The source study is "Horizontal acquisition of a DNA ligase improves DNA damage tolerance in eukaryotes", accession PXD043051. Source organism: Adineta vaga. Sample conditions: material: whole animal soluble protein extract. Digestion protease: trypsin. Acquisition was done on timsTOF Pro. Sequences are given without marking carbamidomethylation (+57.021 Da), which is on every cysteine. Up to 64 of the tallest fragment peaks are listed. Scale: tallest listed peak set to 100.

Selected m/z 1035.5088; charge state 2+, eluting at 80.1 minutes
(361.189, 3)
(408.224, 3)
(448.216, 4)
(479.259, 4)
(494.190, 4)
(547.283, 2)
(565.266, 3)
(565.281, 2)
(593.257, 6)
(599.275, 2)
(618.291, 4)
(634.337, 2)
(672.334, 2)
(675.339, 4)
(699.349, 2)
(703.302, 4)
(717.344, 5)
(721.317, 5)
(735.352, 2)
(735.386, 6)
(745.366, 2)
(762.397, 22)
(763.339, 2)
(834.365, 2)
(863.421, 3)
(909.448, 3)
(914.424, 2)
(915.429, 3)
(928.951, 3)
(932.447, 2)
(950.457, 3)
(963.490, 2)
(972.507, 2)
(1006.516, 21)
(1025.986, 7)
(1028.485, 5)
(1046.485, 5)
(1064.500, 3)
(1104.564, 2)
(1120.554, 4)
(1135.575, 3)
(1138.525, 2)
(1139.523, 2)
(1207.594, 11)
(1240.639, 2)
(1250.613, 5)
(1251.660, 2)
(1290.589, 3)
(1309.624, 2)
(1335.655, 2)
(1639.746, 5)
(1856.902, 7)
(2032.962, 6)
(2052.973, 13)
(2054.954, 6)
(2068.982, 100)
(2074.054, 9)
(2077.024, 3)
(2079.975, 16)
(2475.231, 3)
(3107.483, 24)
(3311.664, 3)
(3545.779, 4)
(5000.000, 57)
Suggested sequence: VNFSSTVQSNPFPWANFK, probability 99%
Mods: none | Theoretical neutral mass: 2069.0007 Da | Mass error: +1.1 ppm | Share of listed intensity explained: 25% | Bond coverage: 11 of 17 | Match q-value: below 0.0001 | Precursor neutral mass: 2069.003 Da | Order not shown by the fragments: V1-N2, S5-V7, P13-W14, N16-K18
Matched peaks: y6+ 762.40 | y8+ 1006.52 | y10+ 1207.59 | y16+ 1856.90 | b7-H2O+ 717.34 | b10-H2O+ 1046.49 | b6-H2O+ 618.29 | y4+ 479.26 | y9+ 1120.55 | b4+ 448.22 | b8+ 863.42 | y16++ 928.95 | b10+ 1064.50 | y7+ 909.45 | y3+ 408.22 | b9+ 950.46 | b3+ 361.19 | b12-H2O+ 1290.59 | y11+ 1335.66 | b9-H2O+ 932.45 | y6-NH3+ 745.37